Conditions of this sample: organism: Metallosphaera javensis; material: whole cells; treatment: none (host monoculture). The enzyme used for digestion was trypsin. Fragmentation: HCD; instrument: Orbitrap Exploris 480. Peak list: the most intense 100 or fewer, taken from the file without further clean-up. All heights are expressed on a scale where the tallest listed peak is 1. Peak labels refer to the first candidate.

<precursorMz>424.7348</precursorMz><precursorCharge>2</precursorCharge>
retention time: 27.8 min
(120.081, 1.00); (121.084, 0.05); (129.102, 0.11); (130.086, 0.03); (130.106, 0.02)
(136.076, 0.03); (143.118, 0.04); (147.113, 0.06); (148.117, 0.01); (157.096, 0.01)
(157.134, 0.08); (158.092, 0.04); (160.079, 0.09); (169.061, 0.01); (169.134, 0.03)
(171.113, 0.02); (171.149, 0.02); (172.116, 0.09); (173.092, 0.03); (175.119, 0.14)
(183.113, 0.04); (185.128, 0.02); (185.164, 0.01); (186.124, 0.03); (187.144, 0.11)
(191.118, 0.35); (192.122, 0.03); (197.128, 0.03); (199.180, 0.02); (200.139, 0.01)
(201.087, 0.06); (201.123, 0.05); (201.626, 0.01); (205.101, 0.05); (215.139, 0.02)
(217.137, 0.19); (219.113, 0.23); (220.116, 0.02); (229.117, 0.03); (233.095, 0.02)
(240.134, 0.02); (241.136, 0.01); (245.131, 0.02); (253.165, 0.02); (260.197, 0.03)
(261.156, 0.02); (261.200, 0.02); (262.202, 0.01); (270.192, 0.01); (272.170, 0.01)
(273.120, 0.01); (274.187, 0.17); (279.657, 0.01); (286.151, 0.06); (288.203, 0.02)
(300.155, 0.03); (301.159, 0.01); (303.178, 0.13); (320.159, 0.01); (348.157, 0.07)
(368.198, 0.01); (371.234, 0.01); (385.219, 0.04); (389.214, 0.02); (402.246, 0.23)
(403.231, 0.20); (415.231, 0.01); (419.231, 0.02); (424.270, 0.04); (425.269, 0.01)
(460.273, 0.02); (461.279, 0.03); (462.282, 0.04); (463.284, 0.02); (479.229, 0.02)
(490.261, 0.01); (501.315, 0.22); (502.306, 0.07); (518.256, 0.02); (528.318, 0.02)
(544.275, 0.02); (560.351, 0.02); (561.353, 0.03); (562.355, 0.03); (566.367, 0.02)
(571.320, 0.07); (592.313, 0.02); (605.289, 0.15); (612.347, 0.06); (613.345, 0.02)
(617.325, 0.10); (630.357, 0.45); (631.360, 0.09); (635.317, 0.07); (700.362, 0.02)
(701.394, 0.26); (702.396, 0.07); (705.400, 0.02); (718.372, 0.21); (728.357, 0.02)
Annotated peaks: y1 (175.119) | y3 (303.178) | y4 (402.246) | y5 (501.315) | y6 (630.357) | y7 (701.394) | b2 (219.113) | b3 (348.157) | y1-17 (158.092) | y3-17 (286.151) | y4-17 (385.219) | y6-18 (612.347) | a2 (191.118) | a3 (320.159) | internal VG-28 (129.102) | internal VG (157.096) | internal AE-28 (173.092) | internal AE (201.087) | internal EV-28 (201.123) | internal EV (229.117) | internal AEV (300.155) | imm F (120.081) | imm F isotope (121.084) | internal VG-28 isotope (130.106) | a2 isotope (192.122) | b2 isotope (220.116) | internal AEV isotope (301.159) | y6-18 isotope (613.345) | y6 isotope (631.360) | y7 isotope (702.396)
Top candidate: FAEVVGAR [very strong]
Modifications: none; Elemental formula: C38H61N11O11; Error: -0.2 ppm; Measured neutral mass: 847.455 Da; Stretches of unproven order: G6-A7